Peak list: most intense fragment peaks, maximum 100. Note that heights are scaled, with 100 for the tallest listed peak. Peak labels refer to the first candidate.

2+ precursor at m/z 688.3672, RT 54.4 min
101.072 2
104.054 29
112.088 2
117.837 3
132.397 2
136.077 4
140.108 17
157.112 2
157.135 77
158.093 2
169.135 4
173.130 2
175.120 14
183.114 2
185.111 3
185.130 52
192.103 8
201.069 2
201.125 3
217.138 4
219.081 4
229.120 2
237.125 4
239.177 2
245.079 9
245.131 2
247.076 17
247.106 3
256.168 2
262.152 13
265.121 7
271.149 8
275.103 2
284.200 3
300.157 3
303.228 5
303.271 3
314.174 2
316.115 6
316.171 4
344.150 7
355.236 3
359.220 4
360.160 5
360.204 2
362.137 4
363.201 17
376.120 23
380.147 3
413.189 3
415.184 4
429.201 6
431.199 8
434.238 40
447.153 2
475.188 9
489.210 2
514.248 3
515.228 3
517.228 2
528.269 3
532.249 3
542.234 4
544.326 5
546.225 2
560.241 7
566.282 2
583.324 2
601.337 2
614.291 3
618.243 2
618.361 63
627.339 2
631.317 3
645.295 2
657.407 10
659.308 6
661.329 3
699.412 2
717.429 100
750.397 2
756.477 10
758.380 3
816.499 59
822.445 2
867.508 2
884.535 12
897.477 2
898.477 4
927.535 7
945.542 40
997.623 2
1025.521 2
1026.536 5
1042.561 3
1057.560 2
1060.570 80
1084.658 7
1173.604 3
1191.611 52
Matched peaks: 175.12 -> y1 +R; 262.15 -> y2 +S; 363.20 -> y3 +T; 434.24 -> y4 +A; 618.36 -> y5 +K(prop); 717.43 -> y6 +V; 359.22 -> y6(2+); 816.50 -> y7 +V; 945.54 -> y8 +E; 1060.57 -> y9 +D; 1191.61 -> y10 +M; 185.13 -> b2 +AL; 316.17 -> b3 +M; 431.20 -> b4 +D; 560.24 -> b5 +E; 659.31 -> b6 +V; 758.38 -> b7 +V; 158.09 -> y1-NH3; 601.34 -> y5-NH3; 699.41 -> y6-H2O; 927.54 -> y8-H2O; 1042.56 -> y9-H2O; 1173.60 -> y10-H2O; 413.19 -> b4-H2O; 542.23 -> b5-H2O; 157.14 -> a2; 532.25 -> a5; 631.32 -> a6; 201.13 -> int(EV-CO); 217.14 -> int(LM-CO); 219.08 -> int(MD-CO); 229.12 -> int(EV); 245.08 -> int(DE); 245.13 -> int(LM); 247.08 -> int(MD); 256.17 -> int(K(prop)A); 284.20 -> int(VK(prop)); 344.15 -> int(DEV); 355.24 -> int(VK(prop)A); 360.16 -> int(LMD); 376.12 -> int(MDE); 475.19 -> int(MDEV); 104.05 -> M immonium; 112.09 -> R-NH3 immonium
Proposed peptides: {"ALMDEVVK(prop)ATSR": "90%"}
Elemental formula: C58H102N16O20S; Monoisotopic mass: 1374.7177 Da; Source protein: Phosphoglycerate kinase 1 (PGK1, P00558); Observed mass: 1374.720 Da; Residues the ladder does not order: A1-L2

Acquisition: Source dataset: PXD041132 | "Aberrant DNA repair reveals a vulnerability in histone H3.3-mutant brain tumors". The sample comes from Homo sapiens. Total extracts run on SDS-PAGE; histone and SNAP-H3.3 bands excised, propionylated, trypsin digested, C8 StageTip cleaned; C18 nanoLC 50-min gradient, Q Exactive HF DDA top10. Proteolytic enzyme: trypsin. The peptide ions were fragmented by HCD; the mass spectrometer was Q Exactive HF.